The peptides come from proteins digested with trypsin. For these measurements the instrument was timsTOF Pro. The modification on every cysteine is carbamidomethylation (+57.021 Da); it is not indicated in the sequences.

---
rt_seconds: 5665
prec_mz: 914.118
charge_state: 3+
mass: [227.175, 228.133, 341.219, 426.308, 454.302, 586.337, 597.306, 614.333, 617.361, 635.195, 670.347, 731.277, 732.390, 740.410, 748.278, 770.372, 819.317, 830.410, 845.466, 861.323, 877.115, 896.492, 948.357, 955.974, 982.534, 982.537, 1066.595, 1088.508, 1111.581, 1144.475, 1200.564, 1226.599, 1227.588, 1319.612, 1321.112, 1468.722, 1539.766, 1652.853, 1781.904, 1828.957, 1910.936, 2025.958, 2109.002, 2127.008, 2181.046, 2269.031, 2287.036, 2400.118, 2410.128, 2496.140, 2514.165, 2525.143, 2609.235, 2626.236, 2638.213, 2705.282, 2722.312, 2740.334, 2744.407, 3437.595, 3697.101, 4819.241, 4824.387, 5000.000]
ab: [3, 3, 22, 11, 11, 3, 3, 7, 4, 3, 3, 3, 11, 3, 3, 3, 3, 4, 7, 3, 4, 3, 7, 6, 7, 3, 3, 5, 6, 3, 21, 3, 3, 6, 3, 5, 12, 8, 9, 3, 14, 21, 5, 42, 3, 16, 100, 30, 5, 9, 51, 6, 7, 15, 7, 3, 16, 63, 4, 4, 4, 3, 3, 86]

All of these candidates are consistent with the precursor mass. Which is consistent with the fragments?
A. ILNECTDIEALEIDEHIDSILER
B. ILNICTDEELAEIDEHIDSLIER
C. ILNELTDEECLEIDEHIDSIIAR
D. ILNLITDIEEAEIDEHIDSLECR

The answer is B. b and y ions matched: 16 for A, 24 for B, 6 for C and 7 for D.

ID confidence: 0.99
Peak labels: 617.361 is y5 | 732.390 is y6 | 845.466 is y7 | 982.534 is y8 | 1111.581 is y9 | 1226.599 is y10 | 670.347 is y11++ | 1468.722 is y12 | 1539.766 is y13 | 1652.853 is y14 | 1781.904 is y15 | 1910.936 is y16 | 955.974 is y16++ | 2025.958 is y17 | 2127.008 is y18 | 2287.036 is y19 | 2400.118 is y20 | 1200.564 is y20++ | 2514.165 is y21 | 227.175 is b2 | 341.219 is b3 | 454.302 is b4 | 614.333 is b5 | 830.410 is b7 | 2109.002 is y18-H2O | 2269.031 is y19-H2O | 2496.140 is y21-H2O | 2609.235 is y22-H2O | 597.306 is b5-NH3 | 426.308 is a4 | 586.337 is a5 | 2740.334 is prec | 228.133 is int(LN)